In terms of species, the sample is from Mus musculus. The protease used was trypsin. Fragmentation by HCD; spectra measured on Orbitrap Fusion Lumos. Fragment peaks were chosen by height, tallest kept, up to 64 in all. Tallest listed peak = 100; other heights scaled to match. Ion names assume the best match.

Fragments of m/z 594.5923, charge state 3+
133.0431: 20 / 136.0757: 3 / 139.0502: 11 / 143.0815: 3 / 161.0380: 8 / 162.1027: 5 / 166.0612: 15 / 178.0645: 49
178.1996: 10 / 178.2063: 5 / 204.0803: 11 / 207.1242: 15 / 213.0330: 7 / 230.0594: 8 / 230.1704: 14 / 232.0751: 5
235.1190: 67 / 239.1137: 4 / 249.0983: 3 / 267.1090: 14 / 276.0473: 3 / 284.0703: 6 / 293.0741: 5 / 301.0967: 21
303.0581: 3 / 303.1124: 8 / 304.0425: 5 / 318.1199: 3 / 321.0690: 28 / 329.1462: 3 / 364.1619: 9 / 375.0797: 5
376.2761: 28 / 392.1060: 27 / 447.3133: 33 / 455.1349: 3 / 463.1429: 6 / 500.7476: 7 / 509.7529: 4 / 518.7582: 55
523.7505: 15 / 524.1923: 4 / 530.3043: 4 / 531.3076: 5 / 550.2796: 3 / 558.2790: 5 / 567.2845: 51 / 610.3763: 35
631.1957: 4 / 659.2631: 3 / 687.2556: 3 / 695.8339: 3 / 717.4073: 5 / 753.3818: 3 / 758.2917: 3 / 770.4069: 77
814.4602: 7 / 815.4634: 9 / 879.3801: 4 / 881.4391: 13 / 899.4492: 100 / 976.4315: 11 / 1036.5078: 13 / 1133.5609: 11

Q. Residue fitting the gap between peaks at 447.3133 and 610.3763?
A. For a gap of 163.0630, the match is tyrosine (Y), with residue mass 163.0633.

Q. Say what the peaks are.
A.
| m/z | ion |
|---|---|
| 376.2761 | y1 |
| 447.3133 | y2 |
| 610.3763 | y3 |
| 770.4069 | y4 |
| 899.4492 | y5 |
| 1036.5078 | y6 |
| 518.7582 | y6 2+ |
| 1133.5609 | y7 |
| 567.2845 | y7 2+ |
| 695.8339 | y10 2+ |
| 321.0690 | b2 |
| 392.1060 | b3 |
| 463.1429 | b4 |
| 753.3818 | y4-NH3 |
| 881.4391 | y5-H2O |
| 509.7529 | y6-H2O 2+ |
| 558.2790 | y7-H2O 2+ |
| 303.0581 | b2-H2O |
| 631.1957 | b6-H2O |
| 133.0431 | a1 |
| 293.0741 | a2 |
| 143.0815 | internal AA |
| 204.0803 | internal C[+57.0215]A-CO |
| 207.1242 | internal PH-CO |
| 232.0751 | internal C[+57.0215]A |
| 235.1190 | internal PH |
| 239.1137 | internal HE-CO |
| 249.0983 | internal HE-H2O |
| 267.1090 | internal HE |
| 303.1124 | internal C[+57.0215]AA |
| 329.1462 | internal AAAD |
| 364.1619 | internal PHE |
| 524.1923 | internal PHEC[+57.0215] |
| 687.2556 | internal PHEC[+57.0215]Y |
| 758.2917 | internal PHEC[+57.0215]YA |
| 136.0757 | imm Y |
| 230.1704 | tag ion |

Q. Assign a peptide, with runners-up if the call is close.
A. C[+57.0215]C[+57.0215]AAADPHEC[+57.0215]YAK[+229.1629]
Confidence: 99%
Alternatives: none